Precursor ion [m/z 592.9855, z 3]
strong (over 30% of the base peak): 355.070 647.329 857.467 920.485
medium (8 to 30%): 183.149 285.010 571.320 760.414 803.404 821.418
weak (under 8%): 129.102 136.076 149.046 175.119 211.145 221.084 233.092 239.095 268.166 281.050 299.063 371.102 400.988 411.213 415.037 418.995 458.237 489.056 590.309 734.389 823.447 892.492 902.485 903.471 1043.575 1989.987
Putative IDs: {"KSGGQIYSVPIGGMVQR": "confident, 99%"}
Elemental formula: C77H129N23O23S | Precursor error: -0.3 ppm | Matched intensity: 67% | Bond coverage: 9 of 16 | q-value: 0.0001 | From protein: proteasome endopeptidase complex (LOC113492907, A0A7E5VDS5) | Protein positions: 131-147 | Species: Trichoplusia ni | Neutral mass: 1775.935 Da
Peak assignments:
857.467  y(8)
647.329  y(6)
920.485  b(9)
803.404  b(8)-H2O
760.414  y(7)
821.418  b(8)
183.149  internal PI-CO
571.320  b(6)
590.309  y(5)
136.076  Imm-Y
734.389  b(7)
211.145  internal PI
892.492  a(9)
458.237  b(5)
1043.575  y(10)
411.213  b(8)^2
175.119  y(1)
268.166  internal PIG

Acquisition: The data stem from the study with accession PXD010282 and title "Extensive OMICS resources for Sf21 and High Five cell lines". The study's record names Spodoptera frugiperda and Trichoplusia ni. Conditions of this sample: strain: High Five; material: cells; extract: tryptic peptides, high pH reversed-phase prefractionated; method: MaxQuant Andromeda peak list, HCD FTMS. Proteolysis: trypsin. Processing: isotope clusters collapsed and converted to charge 1; other peaks left as measured.